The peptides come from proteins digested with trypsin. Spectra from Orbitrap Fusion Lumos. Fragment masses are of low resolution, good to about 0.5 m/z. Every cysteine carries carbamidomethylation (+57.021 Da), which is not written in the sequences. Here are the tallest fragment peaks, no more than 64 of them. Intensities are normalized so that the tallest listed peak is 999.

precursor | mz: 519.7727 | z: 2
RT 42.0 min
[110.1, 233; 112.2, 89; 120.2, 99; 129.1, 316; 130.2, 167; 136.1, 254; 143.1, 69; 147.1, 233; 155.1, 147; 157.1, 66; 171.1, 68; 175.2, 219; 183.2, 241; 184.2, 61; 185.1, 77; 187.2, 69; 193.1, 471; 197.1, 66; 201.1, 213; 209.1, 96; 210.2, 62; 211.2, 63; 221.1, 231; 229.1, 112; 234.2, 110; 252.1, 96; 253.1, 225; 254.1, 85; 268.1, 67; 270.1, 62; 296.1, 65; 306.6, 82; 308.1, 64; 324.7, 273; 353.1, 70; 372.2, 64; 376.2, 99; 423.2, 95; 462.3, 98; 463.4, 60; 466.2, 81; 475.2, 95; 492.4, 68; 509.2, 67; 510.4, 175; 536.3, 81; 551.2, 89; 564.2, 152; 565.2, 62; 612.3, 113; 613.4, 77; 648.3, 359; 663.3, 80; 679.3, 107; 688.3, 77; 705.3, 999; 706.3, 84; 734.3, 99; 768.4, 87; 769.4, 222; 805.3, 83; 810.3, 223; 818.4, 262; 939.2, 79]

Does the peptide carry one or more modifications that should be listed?
No, nothing to report.

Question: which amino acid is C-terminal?
Arginine, symbol R.

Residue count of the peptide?
Number of residues: 9.

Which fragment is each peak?
175.2 [y1 +R], 423.2 [y3 +TF], 551.2 [y4 +Q], 648.3 [y5 +P], 324.7 [y5++], 705.3 [y6 +G], 353.1 [y6++], 818.4 [y7 +I], 221.1 [b2 +GY], 157.1 [y1-H2O], 688.3 [y6-NH3], 193.1 [a2], 136.1 [immonium Y], 706.3 [y6 isotope]

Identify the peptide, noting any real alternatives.
GYIGPQTFR, probability 99%